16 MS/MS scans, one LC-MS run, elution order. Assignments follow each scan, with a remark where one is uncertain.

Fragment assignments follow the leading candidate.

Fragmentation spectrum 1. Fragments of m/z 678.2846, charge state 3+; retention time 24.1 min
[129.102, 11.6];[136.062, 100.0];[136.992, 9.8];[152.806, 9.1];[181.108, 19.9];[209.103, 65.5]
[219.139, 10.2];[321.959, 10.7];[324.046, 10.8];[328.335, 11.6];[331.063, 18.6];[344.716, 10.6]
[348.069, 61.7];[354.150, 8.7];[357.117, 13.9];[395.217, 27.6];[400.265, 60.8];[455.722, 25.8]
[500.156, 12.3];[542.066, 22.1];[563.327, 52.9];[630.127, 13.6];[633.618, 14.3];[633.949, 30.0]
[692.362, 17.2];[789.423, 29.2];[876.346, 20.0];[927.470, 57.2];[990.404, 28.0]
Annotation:
400.265  y3
563.327  y4
692.362  y5
789.423  y6
395.217  y6²⁺
209.103  b2
876.346  b9
129.102  y1-H2O
354.150  b3-H2O
181.108  a2
Possible identities:
1) HAYEGSSSGNSS[Phospho]PEYPRK (tentative)
2) HAYEGSSSGNS[Phospho]SPEYPRK (speculative)
Localization is not certain.

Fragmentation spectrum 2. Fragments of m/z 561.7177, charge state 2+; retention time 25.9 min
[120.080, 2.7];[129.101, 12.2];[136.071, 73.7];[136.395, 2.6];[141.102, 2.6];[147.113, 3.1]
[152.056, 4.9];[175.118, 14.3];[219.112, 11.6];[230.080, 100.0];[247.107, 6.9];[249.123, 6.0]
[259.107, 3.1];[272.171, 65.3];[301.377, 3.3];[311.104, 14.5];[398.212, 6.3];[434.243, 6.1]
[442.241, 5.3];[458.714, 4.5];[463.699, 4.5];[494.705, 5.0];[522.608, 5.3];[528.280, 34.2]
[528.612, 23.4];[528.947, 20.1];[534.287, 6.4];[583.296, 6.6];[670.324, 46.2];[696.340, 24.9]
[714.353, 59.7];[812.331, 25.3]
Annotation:
175.118  y1
272.171  y2
812.331  y7
311.104  b2
442.241  y4-H3PO4
714.353  y7-H3PO4
247.107  b2-CH4SO
Possible identities:
1) YM[Oxidation]SGQTS[Phospho]PR (good)
Explained intensity: 31%
Stretches of unproven order: Y1-M2, S3-S7

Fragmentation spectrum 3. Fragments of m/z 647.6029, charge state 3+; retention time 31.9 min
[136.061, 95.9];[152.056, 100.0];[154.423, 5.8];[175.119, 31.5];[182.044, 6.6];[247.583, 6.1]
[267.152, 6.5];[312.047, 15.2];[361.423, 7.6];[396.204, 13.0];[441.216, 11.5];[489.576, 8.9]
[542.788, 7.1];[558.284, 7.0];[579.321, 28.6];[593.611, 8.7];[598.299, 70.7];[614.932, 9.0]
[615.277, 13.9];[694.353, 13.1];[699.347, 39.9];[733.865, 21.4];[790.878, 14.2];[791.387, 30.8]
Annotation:
175.119  y1
579.321  y5
694.353  y6
396.204  y7²⁺
542.788  y9²⁺
699.347  y12²⁺
733.865  y13-H3PO4²⁺
790.878  y14-H3PO4²⁺
614.932  precursor-H3PO4³⁺
Possible identities:
1) DM[Oxidation]NS[Phospho]PTDRHPDGYLAR (firm)
Explained intensity: 31%
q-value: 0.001
Stretches of unproven order: D1-S4, P5-D7, R8-H9, G12-A15

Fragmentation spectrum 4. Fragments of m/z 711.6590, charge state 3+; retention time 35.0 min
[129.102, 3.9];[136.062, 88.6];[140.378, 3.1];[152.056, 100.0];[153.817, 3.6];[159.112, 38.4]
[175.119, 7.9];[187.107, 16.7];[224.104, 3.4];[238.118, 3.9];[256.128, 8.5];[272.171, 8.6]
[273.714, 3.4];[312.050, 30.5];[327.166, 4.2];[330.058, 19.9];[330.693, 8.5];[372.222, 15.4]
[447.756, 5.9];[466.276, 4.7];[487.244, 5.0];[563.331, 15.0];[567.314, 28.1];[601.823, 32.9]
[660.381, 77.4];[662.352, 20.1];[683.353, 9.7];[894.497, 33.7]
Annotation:
175.119  y1
272.171  y2
466.276  y4
563.331  y5
660.381  y6
330.693  y6²⁺
894.497  y8
447.756  y8²⁺
567.314  y11²⁺
187.107  b2
601.823  y12-H3PO4²⁺
256.128  b3-H2O
327.166  b4-H2O
159.112  a2
Possible identities:
1) SVSASSGPC[Carbamidomethyl]S[Phospho]PAAPHPPPPPR (fair)

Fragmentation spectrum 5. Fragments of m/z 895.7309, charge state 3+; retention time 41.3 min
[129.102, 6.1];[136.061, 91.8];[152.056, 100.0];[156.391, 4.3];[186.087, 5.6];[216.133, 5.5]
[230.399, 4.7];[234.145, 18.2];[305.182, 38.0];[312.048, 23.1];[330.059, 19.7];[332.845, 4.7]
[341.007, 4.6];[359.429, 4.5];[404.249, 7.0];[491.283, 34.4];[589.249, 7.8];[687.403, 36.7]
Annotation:
234.145  y2
305.182  y3
404.249  y4
491.283  y5
687.403  y7
589.249  b6
129.102  y1-H2O
216.133  y2-H2O
Possible identities:
1) ATEETGQAQSGQANC[Carbamidomethyl]QGLS[Phospho]PVSVASK (tentative)

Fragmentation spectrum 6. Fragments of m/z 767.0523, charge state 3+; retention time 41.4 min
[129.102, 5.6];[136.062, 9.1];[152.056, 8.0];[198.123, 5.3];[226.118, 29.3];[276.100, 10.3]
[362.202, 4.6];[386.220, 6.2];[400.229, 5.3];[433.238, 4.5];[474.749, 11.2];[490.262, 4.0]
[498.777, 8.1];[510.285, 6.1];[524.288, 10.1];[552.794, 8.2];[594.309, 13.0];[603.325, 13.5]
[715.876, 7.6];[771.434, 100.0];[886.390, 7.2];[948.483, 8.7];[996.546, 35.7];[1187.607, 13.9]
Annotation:
362.202  y4
433.238  y5
771.434  y9
386.220  y9²⁺
996.546  y11
498.777  y11²⁺
400.229  b3
129.102  y1-H2O
490.262  y11-NH3²⁺
226.118  b2-H2O
948.483  b9-H3PO4
474.749  b9-H3PO4²⁺
552.794  b11-H3PO4²⁺
715.876  b14-H3PO4²⁺
Possible identities:
1) DKRPLS[Phospho]GPDVGTPQPAGLASGAK (good)
Explained intensity: 71%
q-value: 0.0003
Stretches of unproven order: D1-R3, P4-T12, P13-Q14, P15-L18, S20-K23

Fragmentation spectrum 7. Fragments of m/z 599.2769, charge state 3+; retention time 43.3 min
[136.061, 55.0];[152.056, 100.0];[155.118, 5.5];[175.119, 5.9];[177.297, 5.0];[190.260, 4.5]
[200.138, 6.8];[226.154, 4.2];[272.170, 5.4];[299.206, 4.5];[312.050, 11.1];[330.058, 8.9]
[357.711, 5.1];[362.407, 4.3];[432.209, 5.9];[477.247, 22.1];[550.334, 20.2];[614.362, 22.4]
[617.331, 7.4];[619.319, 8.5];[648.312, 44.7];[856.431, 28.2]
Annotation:
175.119  y1
272.170  y2
619.319  y5
226.154  b2
648.312  b6
856.431  y8-H3PO4
477.247  y9-H3PO4²⁺
550.334  b6-H3PO4
Possible identities:
1) KPS[Phospho]VGVPPPAS[Phospho]PSYPR (good)
Explained intensity: 36%
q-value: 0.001
Stretches of unproven order: K1-P2, S3-V6, P7-S11, P12-Y14

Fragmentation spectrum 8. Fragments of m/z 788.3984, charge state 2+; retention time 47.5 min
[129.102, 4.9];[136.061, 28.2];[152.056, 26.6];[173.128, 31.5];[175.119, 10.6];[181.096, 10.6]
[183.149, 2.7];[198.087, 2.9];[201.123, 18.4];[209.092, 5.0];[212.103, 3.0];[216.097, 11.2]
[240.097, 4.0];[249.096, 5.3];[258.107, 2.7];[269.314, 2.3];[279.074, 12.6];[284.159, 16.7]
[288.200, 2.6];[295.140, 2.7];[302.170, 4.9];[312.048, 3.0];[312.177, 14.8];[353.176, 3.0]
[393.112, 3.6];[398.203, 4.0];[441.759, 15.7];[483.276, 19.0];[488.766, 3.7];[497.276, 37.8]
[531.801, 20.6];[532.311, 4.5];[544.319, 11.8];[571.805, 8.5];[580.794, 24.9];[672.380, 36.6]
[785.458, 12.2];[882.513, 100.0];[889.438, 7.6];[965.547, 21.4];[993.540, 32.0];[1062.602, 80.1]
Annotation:
175.119  y1
288.200  y2
544.319  y4
672.380  y5
785.458  y6
882.513  y7
441.759  y7²⁺
580.794  y9²⁺
201.123  b2
302.170  b3
965.547  y8-H3PO4
483.276  y8-H3PO4²⁺
1062.602  y9-H3PO4
531.801  y9-H3PO4²⁺
284.159  b3-H2O
398.203  b4-H2O
173.128  a2
198.087  int(TN-H2O)
212.103  int(NP)
216.097  int(TN)
279.074  int(PT[Phospho])
Possible identities:
1) SLTNPT[Phospho]PIQQQLR (firm)
Explained intensity: 68%
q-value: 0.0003
Stretches of unproven order: S1-L2, P5-T6

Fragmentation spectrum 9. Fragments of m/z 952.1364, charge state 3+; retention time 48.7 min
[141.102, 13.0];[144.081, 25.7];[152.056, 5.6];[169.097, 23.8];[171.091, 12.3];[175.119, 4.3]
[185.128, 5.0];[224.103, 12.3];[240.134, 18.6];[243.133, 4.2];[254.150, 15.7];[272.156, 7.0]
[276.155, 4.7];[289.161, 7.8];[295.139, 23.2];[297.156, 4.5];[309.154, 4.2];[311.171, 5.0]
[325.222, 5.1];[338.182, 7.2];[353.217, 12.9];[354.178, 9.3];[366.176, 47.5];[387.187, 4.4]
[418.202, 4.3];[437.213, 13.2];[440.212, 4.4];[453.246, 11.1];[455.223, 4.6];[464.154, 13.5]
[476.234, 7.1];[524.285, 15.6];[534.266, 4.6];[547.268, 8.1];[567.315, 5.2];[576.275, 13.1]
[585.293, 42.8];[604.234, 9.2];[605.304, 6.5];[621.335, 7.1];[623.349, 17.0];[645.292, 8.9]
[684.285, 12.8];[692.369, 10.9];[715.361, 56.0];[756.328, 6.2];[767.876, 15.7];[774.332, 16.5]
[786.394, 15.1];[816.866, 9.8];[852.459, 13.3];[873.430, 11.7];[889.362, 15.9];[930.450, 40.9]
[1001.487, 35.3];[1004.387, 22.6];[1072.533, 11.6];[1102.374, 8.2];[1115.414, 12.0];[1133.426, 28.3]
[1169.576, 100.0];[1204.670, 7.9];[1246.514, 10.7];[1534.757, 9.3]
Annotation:
276.155  y2
476.234  y4
547.268  y5
715.361  y7
786.394  y8
873.430  y9
437.213  y9²⁺
930.450  y10
1001.487  y11
1072.533  y12
1169.576  y13
585.293  y13²⁺
816.866  y18²⁺
185.128  b2
272.156  b3
387.187  y3-H2O
1534.757  y18-H3PO4
767.876  y18-H3PO4²⁺
254.150  b3-H2O
353.217  b4-H2O
1204.670  b15-H2O
141.102  int(PA-CO)
169.097  int(PA)
240.134  int(AAP)
297.156  int(AAPG)
311.171  int(AAPA)
354.178  int(PAGGA)
440.212  int(PAAAE)
453.246  int(PAGGAV)
455.223  int(PAAGSA)
464.154  int(PGS[Phospho]AA)
Possible identities:
1) LASVPAGGAVAVSAAPGS[Phospho]AAPAAGSAPAAAEEK (good)
Explained intensity: 57%
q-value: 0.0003
Stretches of unproven order: L1-A2, V4-A15, P16-A20, P27-A28, A30-E31, E32-K33

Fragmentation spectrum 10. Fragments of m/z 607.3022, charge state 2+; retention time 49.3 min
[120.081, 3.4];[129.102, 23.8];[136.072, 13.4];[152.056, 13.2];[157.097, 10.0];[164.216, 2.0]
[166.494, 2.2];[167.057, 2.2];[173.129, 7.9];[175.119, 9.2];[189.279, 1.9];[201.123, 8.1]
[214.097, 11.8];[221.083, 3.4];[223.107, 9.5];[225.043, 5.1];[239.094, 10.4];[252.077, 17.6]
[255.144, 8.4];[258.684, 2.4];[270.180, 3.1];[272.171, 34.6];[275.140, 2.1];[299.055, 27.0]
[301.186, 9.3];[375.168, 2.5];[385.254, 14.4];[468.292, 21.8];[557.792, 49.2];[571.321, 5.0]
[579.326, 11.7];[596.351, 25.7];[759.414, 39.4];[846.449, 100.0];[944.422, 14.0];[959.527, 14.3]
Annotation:
175.119  y1
272.171  y2
385.254  y3
944.422  y7
157.097  b2
270.180  b3
255.144  y2-NH3
468.292  y4-H3PO4
596.351  y5-H3PO4
759.414  y6-H3PO4
846.449  y7-H3PO4
959.527  y8-H3PO4
129.102  a2
173.129  int(IS-CO)
201.123  int(IS)
Possible identities:
1) GVISYQT[Phospho]LPR (firm)
Explained intensity: 62%
Stretches of unproven order: G1-V2, S4-T7

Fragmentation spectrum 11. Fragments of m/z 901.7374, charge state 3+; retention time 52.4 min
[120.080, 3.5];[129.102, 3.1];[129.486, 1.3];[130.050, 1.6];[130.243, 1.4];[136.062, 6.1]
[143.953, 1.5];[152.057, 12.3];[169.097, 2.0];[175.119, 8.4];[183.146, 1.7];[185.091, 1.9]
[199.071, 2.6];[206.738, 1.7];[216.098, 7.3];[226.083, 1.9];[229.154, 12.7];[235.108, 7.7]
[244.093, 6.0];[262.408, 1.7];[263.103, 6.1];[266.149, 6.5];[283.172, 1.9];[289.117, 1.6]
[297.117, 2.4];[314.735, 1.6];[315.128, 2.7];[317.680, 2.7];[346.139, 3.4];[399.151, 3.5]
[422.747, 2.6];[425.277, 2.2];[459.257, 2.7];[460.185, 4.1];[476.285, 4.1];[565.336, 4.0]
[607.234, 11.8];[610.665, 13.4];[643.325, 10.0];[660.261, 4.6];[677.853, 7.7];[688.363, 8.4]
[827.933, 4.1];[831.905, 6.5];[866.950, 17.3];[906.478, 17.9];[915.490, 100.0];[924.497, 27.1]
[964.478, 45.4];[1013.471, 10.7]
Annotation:
175.119  y1
565.336  y4
283.172  y4²⁺
1013.471  y18²⁺
263.103  b2
607.234  b5
317.680  y5-H3PO4²⁺
422.747  y7-H3PO4²⁺
831.905  y15-H3PO4²⁺
964.478  y18-H3PO4²⁺
346.139  b3-H2O
460.185  b4-H2O
660.261  b6-H2O
235.108  a2
266.149  int(APP)
297.117  int(NEA-H2O)
315.128  int(NEA)
476.285  int(PPAPL)
120.080  F immonium
Possible identities:
1) DFTNEAPPAPLPDASAS[Phospho]PLS[Phospho]PHRR (fair)
2) DFTNEAPPAPLPDAS[Phospho]ASPLS[Phospho]PHRR (speculative)
Localization is not certain.

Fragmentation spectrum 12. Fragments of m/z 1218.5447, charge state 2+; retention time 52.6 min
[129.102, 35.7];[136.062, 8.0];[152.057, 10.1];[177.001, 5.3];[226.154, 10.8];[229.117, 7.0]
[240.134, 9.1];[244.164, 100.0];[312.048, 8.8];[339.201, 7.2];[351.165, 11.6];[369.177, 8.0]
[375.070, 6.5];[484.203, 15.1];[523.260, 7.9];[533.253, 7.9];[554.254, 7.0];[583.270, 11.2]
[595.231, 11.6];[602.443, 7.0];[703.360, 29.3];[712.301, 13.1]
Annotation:
244.164  y2
533.253  y5
703.360  y7
240.134  b2
369.177  b3
484.203  b4
583.270  b5
129.102  y1-H2O
226.154  y2-H2O
351.165  b3-H2O
229.117  int(VE)
Possible identities:
1) [Gln->pyro-Glu]-QKEDVEVVGGS[Phospho]DGEGAIGLSSDPK (good)
Explained intensity: 73%
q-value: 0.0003
Stretches of unproven order: Q1-K2, E6-I17, G18-L19, S20-D22, P23-K24

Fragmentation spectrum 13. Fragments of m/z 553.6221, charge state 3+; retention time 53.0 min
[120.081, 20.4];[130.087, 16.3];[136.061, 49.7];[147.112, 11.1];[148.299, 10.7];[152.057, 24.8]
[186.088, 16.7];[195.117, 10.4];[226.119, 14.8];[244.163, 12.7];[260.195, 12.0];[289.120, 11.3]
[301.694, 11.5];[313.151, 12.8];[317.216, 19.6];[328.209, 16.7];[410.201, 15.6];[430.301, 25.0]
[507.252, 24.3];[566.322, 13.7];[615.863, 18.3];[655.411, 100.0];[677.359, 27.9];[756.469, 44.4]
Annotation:
147.112  y1
260.195  y2
317.216  y3
430.301  y4
655.411  y6
328.209  y6²⁺
130.087  y1-NH3
615.863  y12-H2O²⁺
313.151  b3-H3PO4
410.201  b4-H3PO4
507.252  b5-H3PO4
677.359  b7-H3PO4
186.088  int(GQ)
226.119  int(PQ)
Possible identities:
1) TQT[Phospho]PPLGQTPQLGLK (tentative)
2) T[Phospho]QTPPLGQTPQLGLK (speculative)
Localization is not certain.

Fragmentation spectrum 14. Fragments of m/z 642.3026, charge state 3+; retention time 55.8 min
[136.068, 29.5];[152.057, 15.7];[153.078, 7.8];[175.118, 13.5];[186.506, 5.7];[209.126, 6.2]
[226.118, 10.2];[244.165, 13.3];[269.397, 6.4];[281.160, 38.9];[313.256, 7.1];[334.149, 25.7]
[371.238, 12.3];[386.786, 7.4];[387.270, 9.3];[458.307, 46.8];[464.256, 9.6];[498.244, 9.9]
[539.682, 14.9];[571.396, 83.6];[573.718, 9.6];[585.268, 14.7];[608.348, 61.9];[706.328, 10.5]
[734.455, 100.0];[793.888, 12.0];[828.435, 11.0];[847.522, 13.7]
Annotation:
175.118  y1
387.270  y3
458.307  y4
571.396  y5
734.455  y6
539.682  b8²⁺
Possible identities:
1) KRTS[Phospho]S[Phospho]EDNLYLAVLR (tentative)
2) KRT[Phospho]SS[Phospho]EDNLYLAVLR (speculative)
3) KRT[Phospho]S[Phospho]SEDNLYLAVLR (speculative)
Localization is not certain.

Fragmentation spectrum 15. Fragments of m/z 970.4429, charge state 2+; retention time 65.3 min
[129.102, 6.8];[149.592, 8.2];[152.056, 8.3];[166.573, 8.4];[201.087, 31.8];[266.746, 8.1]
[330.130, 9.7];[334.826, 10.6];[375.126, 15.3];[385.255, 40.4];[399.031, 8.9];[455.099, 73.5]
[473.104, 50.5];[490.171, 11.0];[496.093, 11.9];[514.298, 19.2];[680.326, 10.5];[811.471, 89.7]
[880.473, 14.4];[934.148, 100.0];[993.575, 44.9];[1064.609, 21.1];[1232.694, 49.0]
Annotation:
385.255  y3
514.298  y4
811.471  y7
201.087  b2
330.130  b3
993.575  y9-H3PO4
1064.609  y10-H3PO4
1232.694  y12-H3PO4
680.326  b7-H3PO4
Possible identities:
1) AEELS[Phospho]PAALS[Phospho]PSLEPIR (firm)
Explained intensity: 48%
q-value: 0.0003
Stretches of unproven order: A1-E2, L4-S10, P11-L13, P15-R17

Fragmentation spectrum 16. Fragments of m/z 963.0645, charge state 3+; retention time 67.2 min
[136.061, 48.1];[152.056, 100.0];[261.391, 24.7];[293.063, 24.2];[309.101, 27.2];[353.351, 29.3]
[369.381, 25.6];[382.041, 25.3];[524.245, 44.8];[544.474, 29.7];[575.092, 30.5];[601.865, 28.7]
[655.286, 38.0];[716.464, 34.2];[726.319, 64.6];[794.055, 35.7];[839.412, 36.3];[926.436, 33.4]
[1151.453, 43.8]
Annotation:
524.245  y4
655.286  y5
726.319  y6
839.412  y7
926.436  y8
Possible identities:
1) SEQSSMSIEFGQES[Phospho]PEQSLAMDFSR (speculative)
2) S[Phospho]EQSSMSIEFGQESPEQSLAMDFSR (speculative)
3) SEQS[Phospho]SMSIEFGQESPEQSLAMDFSR (speculative)
4) SEQSS[Phospho]MSIEFGQESPEQSLAMDFSR (speculative)
Localization is not certain.

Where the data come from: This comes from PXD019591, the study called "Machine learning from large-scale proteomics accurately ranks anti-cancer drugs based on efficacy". Organism(s): Homo sapiens. The sample: material: cancer cell line. Proteins were proteolysed with trypsin. MS instrument: Q Exactive Plus.